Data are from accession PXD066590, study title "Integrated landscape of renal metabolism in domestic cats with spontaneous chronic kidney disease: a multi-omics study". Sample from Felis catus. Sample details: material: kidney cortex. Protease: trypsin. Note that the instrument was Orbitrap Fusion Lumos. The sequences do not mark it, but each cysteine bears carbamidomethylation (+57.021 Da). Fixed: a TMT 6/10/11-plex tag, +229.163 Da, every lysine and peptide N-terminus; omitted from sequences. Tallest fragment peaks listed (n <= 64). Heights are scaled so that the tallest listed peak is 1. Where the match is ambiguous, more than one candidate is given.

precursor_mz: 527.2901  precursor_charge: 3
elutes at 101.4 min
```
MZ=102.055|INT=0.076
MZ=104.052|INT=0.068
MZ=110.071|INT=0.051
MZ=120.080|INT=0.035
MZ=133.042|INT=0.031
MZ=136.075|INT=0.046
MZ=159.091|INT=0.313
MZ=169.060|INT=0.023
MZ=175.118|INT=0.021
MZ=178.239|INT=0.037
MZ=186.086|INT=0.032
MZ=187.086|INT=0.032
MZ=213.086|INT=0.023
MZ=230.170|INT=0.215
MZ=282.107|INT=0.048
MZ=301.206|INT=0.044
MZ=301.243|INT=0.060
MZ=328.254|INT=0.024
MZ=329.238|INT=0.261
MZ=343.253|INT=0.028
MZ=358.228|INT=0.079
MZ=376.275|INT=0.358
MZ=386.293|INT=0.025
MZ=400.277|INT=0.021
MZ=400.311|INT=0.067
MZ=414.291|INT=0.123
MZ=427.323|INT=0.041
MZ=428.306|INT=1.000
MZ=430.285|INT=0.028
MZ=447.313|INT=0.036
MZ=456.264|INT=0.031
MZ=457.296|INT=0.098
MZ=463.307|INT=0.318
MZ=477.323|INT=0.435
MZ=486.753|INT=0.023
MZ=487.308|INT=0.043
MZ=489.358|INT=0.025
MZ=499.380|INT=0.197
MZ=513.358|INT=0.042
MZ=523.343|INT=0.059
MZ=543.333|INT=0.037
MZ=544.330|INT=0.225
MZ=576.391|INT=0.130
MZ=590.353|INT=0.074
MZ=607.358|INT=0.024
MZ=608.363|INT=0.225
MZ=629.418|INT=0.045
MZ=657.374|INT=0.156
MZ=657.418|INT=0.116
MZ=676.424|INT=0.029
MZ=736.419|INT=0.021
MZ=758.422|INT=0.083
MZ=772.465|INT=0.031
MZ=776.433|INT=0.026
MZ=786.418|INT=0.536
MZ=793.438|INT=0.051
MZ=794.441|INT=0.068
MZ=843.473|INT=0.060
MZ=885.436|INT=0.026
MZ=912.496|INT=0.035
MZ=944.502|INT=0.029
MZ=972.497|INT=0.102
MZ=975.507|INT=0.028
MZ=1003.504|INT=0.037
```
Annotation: 102.055 (immonium E) | 104.052 (immonium M) | 159.091 (immonium W) | 230.170 (intact tag) | 358.228 (b1+) | 376.275 (y1+) | 457.296 (b2+) | 477.323 (y2+) | 590.353 (y3-H2O+) | 608.363 (y3+) | 657.374 (b4+) | 758.422 (a5+) | 776.433 (y4-H2O+) | 786.418 (b5+) | 794.441 (y4+) | 944.502 (a6+) | 972.497 (b6+)
Sequences that fit: {"QVAEEWMTK": 0.99}
Modified residues: only the fixed ones | Molecular formula: C65[13C]8H116N14[15N]2O20S | Calculated mass: 1578.8482 Da | Mass error: +0.2 ppm | Intensity explained: 44% | Bond coverage: 7 of 8 | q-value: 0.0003 | Taxon: Felis catus | Measured neutral mass: 1578.848 Da | Residues whose order the peaks leave open: A3-E4